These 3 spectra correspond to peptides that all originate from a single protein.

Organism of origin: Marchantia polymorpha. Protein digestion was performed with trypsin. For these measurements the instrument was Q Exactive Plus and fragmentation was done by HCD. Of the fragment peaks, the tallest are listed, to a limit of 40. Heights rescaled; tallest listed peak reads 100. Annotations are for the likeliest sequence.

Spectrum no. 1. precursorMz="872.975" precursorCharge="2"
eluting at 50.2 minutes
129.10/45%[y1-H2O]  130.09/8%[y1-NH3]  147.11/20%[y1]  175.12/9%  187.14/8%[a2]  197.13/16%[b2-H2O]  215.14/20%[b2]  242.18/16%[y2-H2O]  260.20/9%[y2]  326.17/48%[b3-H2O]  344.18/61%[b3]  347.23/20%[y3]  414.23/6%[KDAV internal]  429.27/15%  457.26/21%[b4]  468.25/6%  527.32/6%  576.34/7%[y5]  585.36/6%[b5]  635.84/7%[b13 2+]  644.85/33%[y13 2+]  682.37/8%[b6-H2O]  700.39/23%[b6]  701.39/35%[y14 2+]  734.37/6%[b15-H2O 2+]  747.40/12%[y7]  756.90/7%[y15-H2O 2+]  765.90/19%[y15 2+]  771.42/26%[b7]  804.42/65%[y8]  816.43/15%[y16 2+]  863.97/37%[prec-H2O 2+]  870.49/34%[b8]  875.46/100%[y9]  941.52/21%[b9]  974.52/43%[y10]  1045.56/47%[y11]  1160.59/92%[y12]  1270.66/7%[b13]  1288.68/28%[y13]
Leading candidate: LTELKDAVAGGNTQSIK
Confidence: 99%

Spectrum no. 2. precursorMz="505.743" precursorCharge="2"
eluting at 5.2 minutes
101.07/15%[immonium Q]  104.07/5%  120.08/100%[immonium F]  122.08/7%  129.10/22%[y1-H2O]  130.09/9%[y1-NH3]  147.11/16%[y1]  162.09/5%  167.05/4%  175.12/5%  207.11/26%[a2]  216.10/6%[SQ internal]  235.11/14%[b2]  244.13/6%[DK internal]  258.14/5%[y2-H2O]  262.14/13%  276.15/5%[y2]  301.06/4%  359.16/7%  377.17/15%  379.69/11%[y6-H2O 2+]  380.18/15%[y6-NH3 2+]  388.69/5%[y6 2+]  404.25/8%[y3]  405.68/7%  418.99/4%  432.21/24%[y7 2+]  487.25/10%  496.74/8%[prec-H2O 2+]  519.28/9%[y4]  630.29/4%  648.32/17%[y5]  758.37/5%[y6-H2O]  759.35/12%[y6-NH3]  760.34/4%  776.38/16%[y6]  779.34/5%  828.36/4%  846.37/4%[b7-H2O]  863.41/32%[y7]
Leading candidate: FSQEDKEK
Confidence: 99%

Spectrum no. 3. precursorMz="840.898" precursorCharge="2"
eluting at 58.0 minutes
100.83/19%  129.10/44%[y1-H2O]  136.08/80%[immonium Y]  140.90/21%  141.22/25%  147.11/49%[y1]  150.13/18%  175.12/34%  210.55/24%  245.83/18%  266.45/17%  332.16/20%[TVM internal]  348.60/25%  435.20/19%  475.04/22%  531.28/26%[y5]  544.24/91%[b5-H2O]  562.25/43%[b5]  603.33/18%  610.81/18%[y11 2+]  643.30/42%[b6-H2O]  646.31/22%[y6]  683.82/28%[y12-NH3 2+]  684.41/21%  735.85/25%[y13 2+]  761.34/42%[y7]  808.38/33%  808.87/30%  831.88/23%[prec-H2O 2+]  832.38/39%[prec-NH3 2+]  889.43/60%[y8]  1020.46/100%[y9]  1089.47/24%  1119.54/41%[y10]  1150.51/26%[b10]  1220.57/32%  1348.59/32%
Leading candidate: [-17.0265]-QVSYTVMKDDNGNVK
Confidence: 99%

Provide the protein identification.
Uncharacterized protein (AXG93_1616s1000, A0A176WR98).

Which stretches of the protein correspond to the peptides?
QVSYTVMKDDNGNVK (160-174), FSQEDKEK (591-598), LTELKDAVAGGNTQSIK (638-654).

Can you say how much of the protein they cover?
They cover 6% of the protein, 40 of its 710 residues.